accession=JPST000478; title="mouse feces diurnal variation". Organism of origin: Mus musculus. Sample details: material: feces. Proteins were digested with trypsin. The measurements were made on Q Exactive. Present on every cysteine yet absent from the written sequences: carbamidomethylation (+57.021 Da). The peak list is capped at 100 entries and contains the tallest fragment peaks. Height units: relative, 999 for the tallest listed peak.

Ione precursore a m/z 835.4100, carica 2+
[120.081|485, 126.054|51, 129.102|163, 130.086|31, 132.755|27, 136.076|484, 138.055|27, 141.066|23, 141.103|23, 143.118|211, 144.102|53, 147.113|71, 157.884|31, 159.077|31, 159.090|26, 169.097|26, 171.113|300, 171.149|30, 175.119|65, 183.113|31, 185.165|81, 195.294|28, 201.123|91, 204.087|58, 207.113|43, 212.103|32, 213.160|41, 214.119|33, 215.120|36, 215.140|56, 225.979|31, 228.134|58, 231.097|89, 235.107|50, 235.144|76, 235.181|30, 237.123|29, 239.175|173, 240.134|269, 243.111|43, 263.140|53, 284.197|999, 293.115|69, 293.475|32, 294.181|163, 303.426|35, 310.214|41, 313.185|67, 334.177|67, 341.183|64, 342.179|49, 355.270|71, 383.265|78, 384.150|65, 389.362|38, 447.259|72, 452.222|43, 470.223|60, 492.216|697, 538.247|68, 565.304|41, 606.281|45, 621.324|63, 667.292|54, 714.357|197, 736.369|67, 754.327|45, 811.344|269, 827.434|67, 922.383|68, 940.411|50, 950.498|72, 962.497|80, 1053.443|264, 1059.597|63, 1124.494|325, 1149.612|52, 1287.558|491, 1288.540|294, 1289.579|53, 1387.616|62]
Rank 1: GLLVYANQGSEEDFK [very high, 99%]
Chemical formula: C74H112N18O26; Monoisotopic mass: 1668.7995 Da; Mass error: +3.5 ppm; Matched intensity: 57%; Bonds covered: 11 of 14; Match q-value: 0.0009; From protein: Aminopeptidase NAALADL1 (Naaladl1, Q7M758); Location: 166-180; Species: Mus musculus; Observed mass: 1668.805 Da
Ions assigned:
- 120.081: imm. F
- 129.102: y1-H2O
- 130.086: y1-NH3
- 136.076: imm. Y
- 143.118: a2
- 147.113: y1
- 171.113: b2
- 185.165: internal LV-CO
- 207.113: internal YA-CO
- 213.160: internal LV
- 235.107: internal YA
- 235.144: internal VY-CO
- 243.111: internal NQ
- 263.140: internal VY
- 284.197: b3
- 294.181: y2
- 334.177: internal VYA
- 355.270: a4
- 383.265: b4
- 447.259: internal LVYA
- 538.247: y4
- 667.292: y5
- 754.327: y6
- 811.344: y7
- 922.383: y8-NH3
- 1053.443: y9
- 1124.494: y10
- 1287.558: y11